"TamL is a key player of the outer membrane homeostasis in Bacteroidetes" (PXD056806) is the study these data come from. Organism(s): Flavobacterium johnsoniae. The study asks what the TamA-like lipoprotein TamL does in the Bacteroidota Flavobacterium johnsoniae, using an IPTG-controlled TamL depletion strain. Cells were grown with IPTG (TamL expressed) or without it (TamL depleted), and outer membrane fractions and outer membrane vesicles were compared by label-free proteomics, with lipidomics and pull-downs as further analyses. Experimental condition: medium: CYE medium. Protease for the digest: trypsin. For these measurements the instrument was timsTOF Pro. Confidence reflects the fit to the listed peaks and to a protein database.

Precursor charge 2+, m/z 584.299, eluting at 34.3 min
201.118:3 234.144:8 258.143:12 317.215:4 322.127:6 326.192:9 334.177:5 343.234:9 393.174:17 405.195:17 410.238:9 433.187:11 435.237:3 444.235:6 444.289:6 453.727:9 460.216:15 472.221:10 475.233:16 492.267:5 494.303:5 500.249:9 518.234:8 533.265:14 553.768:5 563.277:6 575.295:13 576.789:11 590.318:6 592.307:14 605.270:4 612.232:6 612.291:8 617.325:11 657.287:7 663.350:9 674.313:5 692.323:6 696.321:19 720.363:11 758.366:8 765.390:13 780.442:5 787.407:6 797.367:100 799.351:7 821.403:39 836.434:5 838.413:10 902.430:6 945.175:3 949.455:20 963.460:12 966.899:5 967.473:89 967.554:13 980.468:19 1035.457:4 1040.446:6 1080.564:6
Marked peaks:
ion	m/z
y3+ +EEK	405.195
y4+ +Q	533.265
y5+ +Y	696.321
y6+ +T	797.367
y8+ +GL	967.473
y9+ +L	1080.564
b3+ +SLG	258.143
y8-H2O+	949.455
y8-H2O++	475.233
b6-H2O+	617.325
prec-H2O++	575.295
TYQ internal	393.174
Candidate: SLGLTYQEEK [very strong, 99%]
Modified residues: none
Explained intensity: 45%
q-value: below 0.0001
Order not fixed by the main ion series: E8-K10